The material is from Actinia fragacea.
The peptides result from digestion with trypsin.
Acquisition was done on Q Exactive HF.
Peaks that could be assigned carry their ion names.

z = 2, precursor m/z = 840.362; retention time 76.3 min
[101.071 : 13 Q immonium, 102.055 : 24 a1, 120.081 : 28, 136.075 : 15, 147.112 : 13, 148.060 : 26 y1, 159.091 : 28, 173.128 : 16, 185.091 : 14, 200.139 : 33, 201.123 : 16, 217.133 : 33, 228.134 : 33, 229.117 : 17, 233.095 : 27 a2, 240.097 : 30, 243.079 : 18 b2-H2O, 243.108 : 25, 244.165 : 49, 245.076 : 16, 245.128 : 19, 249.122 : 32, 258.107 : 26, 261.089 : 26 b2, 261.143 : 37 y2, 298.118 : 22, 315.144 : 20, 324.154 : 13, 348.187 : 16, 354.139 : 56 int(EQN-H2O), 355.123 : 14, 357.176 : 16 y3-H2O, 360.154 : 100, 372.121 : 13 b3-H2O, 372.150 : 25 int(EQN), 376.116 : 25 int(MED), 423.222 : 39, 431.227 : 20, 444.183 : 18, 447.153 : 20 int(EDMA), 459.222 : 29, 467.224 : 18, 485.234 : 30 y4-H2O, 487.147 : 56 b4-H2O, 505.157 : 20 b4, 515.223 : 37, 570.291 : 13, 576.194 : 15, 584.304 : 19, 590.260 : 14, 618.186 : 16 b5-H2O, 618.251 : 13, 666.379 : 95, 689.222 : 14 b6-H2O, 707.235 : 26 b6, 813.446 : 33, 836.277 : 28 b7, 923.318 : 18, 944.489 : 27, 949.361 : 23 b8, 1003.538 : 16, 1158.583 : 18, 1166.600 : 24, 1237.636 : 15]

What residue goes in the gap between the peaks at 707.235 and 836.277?
The residue matching the gap of 129.042 is glutamate (E), residue mass 129.043.

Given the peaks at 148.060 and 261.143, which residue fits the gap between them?
A gap of 113.083 fits leucine or isoleucine (L/I), residue mass 113.084.

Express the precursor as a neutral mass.
From (m/z − 1.00728) × 2 we get 1678.709 Da.

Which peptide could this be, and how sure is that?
{"EMEDMAELVEQNLE": "firm, 99%"}
Probable second peptide in the scan: EFPFDVMFPPEVPK (2+, m/z 839.91): 147.11 y1, 244.17 y2, 666.38 y6, 813.45 y7, 944.49 y8, 1158.58 y10